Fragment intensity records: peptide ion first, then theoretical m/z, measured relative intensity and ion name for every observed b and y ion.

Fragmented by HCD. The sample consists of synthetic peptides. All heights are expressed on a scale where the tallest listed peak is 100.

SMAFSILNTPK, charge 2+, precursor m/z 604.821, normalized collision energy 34
147.113;5 (y1+)
219.080;100 (b2+)
244.166;34 (y2+)
290.117;51 (b3+)
345.213;17 (y3+)
437.185;2 (b4+)
459.256;16 (y4+)
460.266;3 (y8++)
572.340;38 (y5+)
685.424;26 (y6+)
772.456;84 (y7+)
919.525;57 (y8+)
990.562;70 (y9+)
1121.602;1 (y10+)

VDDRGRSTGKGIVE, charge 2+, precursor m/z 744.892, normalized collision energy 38
148.060;3 (y1+)
215.103;2 (b2+)
247.129;8 (y2+)
486.231;3 (b4+)
536.778;5 (b10++)
545.329;2 (y5+)
565.289;9 (b11++)
580.331;34 (y11++)
621.831;8 (b12++)
637.844;100 (y12++)
671.365;9 (b13++)
695.358;3 (y13++)
944.454;4 (b9+)
1003.553;5 (y10+)

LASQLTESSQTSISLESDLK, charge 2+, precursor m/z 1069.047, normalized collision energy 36
147.113;34 (y1+)
185.128;83 (b2+)
260.197;55 (y2+)
400.219;31 (b4+)
462.256;64 (y4+)
591.298;35 (y5+)
704.383;40 (y6+)
791.415;100 (y7+)
991.531;28 (y9+)
1092.578;31 (y10+)
1307.669;23 (y12+)
1394.701;33 (y13+)
1624.791;28 (y15+)

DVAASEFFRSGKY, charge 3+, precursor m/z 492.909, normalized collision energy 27
182.081;33 (y1+)
215.103;28 (b2+)
286.140;7 (b3+)
310.176;5 (y2+)
452.737;3 (y7++)
454.230;2 (y4+)
517.259;5 (y8++)
560.775;29 (y9++)
596.293;31 (y10++)
610.331;3 (y5+)
631.812;100 (y11++)
757.399;7 (y6+)
904.468;10 (y7+)
1120.542;4 (y9+)

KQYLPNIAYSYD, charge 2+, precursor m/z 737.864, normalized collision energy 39
134.045;9 (y1+)
257.161;14 (b2+)
297.108;77 (y2+)
372.706;10 (b6++)
384.140;7 (y3+)
420.224;16 (b3+)
429.248;8 (b7++)
533.308;66 (b4+)
630.361;5 (b5+)
744.404;100 (b6+)
857.488;32 (b7+)
928.525;23 (b8+)

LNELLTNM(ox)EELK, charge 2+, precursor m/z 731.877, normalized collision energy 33
147.113;13 (y1+)
228.134;69 (b2+)
260.197;11 (y2+)
357.177;100 (b3+)
389.239;6 (y3+)
440.708;1 (y7++)
470.261;26 (b4+)
497.250;2 (y8++)
518.282;8 (y4+)
553.792;1 (y9++)
583.345;3 (b5+)
665.317;10 (y5+)
684.393;1 (b6+)
779.360;25 (y6+)
880.408;78 (y7+)
993.492;64 (y8+)
1106.576;24 (y9+)
1235.619;15 (y10+)
1349.662;3 (y11+)

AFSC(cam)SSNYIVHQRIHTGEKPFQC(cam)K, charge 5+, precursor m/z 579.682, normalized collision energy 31
147.113;16 (y1+)
219.113;58 (b2+)
306.145;6 (b3+)
307.143;21 (y2+)
340.165;23 (y5++)
497.245;7 (y8++)
543.616;9 (y13+++)
547.769;8 (y9++)
589.302;40 (y14+++)
622.325;46 (y15+++)
660.020;21 (y16+++)
672.840;7 (y11++)
679.323;30 (y5+)
714.374;27 (y17+++)
752.388;26 (y18+++)
781.399;34 (y19+++)
810.410;100 (y20+++)
814.920;10 (y13++)
883.449;25 (y14++)
932.984;13 (y15++)
989.526;6 (y16++)

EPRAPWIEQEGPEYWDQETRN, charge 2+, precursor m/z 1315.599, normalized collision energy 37
227.103;6 (b2+)
289.162;5 (y2+)
383.204;20 (b3+)
390.210;43 (y3+)
454.241;13 (b4+)
519.252;7 (y4+)
647.311;100 (y5+)
647.315;100 (b11++)
737.373;5 (b6+)
762.338;11 (y6+)
850.457;19 (b7+)
948.417;7 (y7+)
979.500;17 (b8+)
1107.558;20 (b9+)
1111.480;18 (y8+)
1202.551;6 (y19++)
1236.601;13 (b10+)
1240.523;3 (y9+)
1249.572;12 (b20++)
1251.078;99 (y20++)
1293.622;6 (b11+)
1337.576;11 (y10+)
1390.675;12 (b12+)
1394.597;26 (y11+)
1519.718;9 (b13+)
1523.640;4 (y12+)
1651.698;4 (y13+)
1780.741;5 (y14+)
1983.887;6 (b16+)

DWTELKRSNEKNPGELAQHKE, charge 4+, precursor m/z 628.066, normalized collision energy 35
148.060;23 (y1+)
181.096;1 (y4+++)
207.111;2 (y3++)
271.140;2 (y4++)
276.155;94 (y2+)
302.114;100 (b2+)
306.659;9 (y5++)
363.201;22 (y6++)
403.161;13 (b3+)
413.214;76 (y3+)
427.722;3 (y7++)
456.233;5 (y8++)
501.251;2 (b12+++)
504.759;79 (y9++)
532.204;4 (b4+)
541.273;27 (y4+)
552.609;5 (b14+++)
561.781;8 (y10++)
565.783;2 (b9++)
579.627;3 (y15+++)
612.310;53 (y5+)
622.326;8 (y16+++)
625.828;4 (y11++)
630.304;4 (b10++)
633.318;5 (b16+++)
660.020;9 (y17+++)
694.352;17 (b11++)
703.035;9 (y18+++)
725.394;35 (y6+)
736.717;38 (y19+++)
747.371;3 (y13++)
751.373;11 (b12++)
799.900;2 (b13++)
828.410;3 (b14++)
854.437;13 (y7+)
892.932;8 (b15++)
911.458;16 (y8+)
984.992;2 (b17++)
989.527;2 (y17++)
1008.511;34 (y9+)
1049.022;2 (b18++)
1122.554;3 (y10+)

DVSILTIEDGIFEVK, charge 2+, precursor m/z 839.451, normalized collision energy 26
147.113;13 (y1+)
215.103;17 (b2+)
246.181;14 (y2+)
302.135;31 (b3+)
375.224;10 (y3+)
415.219;36 (b4+)
522.292;15 (y4+)
528.303;26 (b5+)
629.350;14 (b6+)
632.345;6 (y11++)
635.376;5 (y5+)
688.887;3 (y12++)
692.398;16 (y6+)
732.403;2 (y13++)
742.435;4 (b7+)
807.425;44 (y7+)
871.477;5 (b8+)
936.467;100 (y8+)
1043.526;3 (b10+)
1049.551;49 (y9+)
1150.599;95 (y10+)
1263.683;56 (y11+)
1376.767;4 (y12+)
1463.799;5 (y13+)

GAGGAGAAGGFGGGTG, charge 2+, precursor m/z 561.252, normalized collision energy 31
129.066;21 (b2+)
177.087;100 (y2+)
186.087;35 (b3+)
234.108;16 (y3+)
243.109;34 (b4+)
314.146;77 (b5+)
348.151;25 (y5+)
371.167;24 (b6+)
442.204;27 (b7+)
495.220;48 (y6+)
513.242;16 (b8+)
552.241;21 (y7+)
609.263;33 (y8+)
627.284;11 (b10+)
680.300;29 (y9+)
945.417;15 (b14+)

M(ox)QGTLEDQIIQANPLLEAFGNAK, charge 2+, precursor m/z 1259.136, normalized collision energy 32
147.113;5 (y1+)
218.150;10 (y2+)
276.101;40 (b2+)
332.193;11 (y3+)
333.123;15 (b3+)
389.214;50 (y4+)
434.170;29 (b4+)
536.283;54 (y5+)
547.254;13 (b5+)
607.320;71 (y6+)
676.297;16 (b6+)
736.362;65 (y7+)
791.324;17 (b7+)
849.446;37 (y8+)
919.383;18 (b8+)
962.531;7 (y9+)
1032.467;25 (b9+)
1042.555;10 (y19++)
1059.583;100 (y10+)
1145.551;11 (b10+)
1173.626;47 (y11+)
1244.663;44 (y12+)
1273.609;5 (b11+)
1344.646;5 (b12+)
1372.722;45 (y13+)
1458.689;4 (b13+)
1485.806;58 (y14+)
1598.890;16 (y15+)
1726.949;6 (y16+)
1841.976;10 (y17+)
1971.018;6 (y18+)

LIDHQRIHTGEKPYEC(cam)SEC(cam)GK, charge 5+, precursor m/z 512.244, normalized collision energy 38
147.113;62 (y1+)
204.134;54 (y2+)
227.175;13 (b2+)
240.134;24 (b4++)
364.165;100 (y3+)
370.639;9 (y6++)
382.214;8 (b6++)
434.230;5 (b11+++)
493.208;24 (y4+)
507.286;6 (b8++)
565.218;20 (y9++)
580.240;56 (y5+)
586.320;10 (b10++)
629.266;8 (y10++)
650.841;27 (b11++)
693.651;12 (y17+++)
740.270;45 (y6+)
763.415;16 (b13++)
763.421;16 (b6+)
869.313;31 (y7+)
1032.376;17 (y8+)
1129.429;36 (y9+)

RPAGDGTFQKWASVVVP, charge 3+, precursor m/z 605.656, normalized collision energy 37
116.071;100 (y1+)
215.139;15 (y2+)
497.247;13 (b5+)
529.773;3 (b10++)
622.812;8 (b11++)
655.316;8 (b7+)
658.331;16 (b12++)
701.847;7 (b13++)
751.381;13 (b14++)
800.915;8 (b15++)
802.384;12 (b8+)
930.443;36 (b9+)
1058.538;10 (b10+)
1244.617;3 (b11+)